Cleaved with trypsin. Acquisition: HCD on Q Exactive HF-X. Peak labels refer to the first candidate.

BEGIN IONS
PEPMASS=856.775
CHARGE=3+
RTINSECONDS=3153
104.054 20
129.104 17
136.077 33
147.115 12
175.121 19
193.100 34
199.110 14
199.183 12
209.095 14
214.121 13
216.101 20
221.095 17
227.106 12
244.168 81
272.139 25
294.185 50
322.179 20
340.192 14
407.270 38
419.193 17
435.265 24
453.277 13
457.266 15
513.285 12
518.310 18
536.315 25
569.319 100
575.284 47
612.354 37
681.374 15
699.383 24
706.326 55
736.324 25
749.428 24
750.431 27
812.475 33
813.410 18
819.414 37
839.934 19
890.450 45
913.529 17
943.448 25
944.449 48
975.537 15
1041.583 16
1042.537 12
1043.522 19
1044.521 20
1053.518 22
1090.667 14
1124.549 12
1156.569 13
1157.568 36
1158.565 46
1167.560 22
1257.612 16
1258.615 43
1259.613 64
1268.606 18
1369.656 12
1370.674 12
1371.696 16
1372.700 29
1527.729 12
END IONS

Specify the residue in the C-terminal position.
Arginine (R).

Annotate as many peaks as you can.
175.12 -> y1 +R | 419.19 -> y3 +ED | 575.28 -> y5 +GV | 706.33 -> y6 +M | 819.41 -> y7 +I | 890.45 -> y8 +A | 1053.52 -> y9 +Y | 1167.56 -> y10 +N | 1268.61 -> y11 +T | 1369.66 -> y12 +T | 1527.73 -> y14 +GT | 272.14 -> b2 +RN(deam) | 513.29 -> b5 +GAL | 612.35 -> b6 +V | 699.38 -> b7 +S | 812.48 -> b8 +I | 913.53 -> b9 +T | 457.27 -> b9(2+) | 1041.58 -> b10 +Q | 839.93 -> b16(2+) | 681.37 -> b7-H2O | 104.05 -> Imm-M | 136.08 -> Imm-Y

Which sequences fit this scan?
#1 RN(deam)GALVSITQGTTTNYAIMGVEDR (firm, 98%)

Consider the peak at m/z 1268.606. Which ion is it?
At m/z 1268.606: y11, corresponding to the last 11 residues (TNYAIMGVEDR), charge 1+.

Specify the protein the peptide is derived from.
Large ribosomal subunit assembly factor BipA (typA, A0AB35FWT7, Leuconostoc gelidum), residues 488 to 511; it is shared, with other genes numbering 1.

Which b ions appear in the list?
b2, b5, b6, b7, b8, b9, b10 and b16.